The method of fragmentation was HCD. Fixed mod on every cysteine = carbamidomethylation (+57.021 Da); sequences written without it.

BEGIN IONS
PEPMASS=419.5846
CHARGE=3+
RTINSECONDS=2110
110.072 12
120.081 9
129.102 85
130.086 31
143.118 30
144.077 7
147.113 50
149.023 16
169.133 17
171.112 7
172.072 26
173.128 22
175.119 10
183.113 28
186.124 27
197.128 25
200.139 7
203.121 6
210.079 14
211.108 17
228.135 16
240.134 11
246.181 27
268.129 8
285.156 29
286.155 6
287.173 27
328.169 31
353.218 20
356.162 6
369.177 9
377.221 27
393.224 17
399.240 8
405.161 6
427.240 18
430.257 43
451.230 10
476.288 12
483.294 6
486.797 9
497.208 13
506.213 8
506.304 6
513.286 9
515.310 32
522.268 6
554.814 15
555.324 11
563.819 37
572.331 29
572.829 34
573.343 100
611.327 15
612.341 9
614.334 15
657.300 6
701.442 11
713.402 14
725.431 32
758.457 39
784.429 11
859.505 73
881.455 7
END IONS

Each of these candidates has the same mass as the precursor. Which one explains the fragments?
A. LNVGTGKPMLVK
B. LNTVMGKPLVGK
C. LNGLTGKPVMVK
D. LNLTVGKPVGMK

Choose C, LNGLTGKPVMVK. Matched b and y ion counts: 5 for A, 4 for B, 15 for C and 4 for D.

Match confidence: 99%
Peak identities:
y1 147.113
y2 246.181
y3 377.221
y4 476.288
y5 573.343
y5++ 287.173
y6 701.442
y7 758.457
y8 859.505
y8++ 430.257
y9++ 486.797
y10++ 515.310
y11++ 572.331
b2 228.135
b3 285.156
y1-H2O 129.102
y1-NH3 130.086
y10-H2O++ 506.304
y11-NH3++ 563.819
b2-NH3 211.108
b3-NH3 268.129
a2 200.139
internal GL-CO 143.118
internal NG-CO 144.077
internal PV-CO 169.133
internal GL 171.112
internal NG 172.072
internal GK 186.124
internal PV 197.128
internal PVM 328.169
internal PVMV 427.240
y11++ isotope 572.829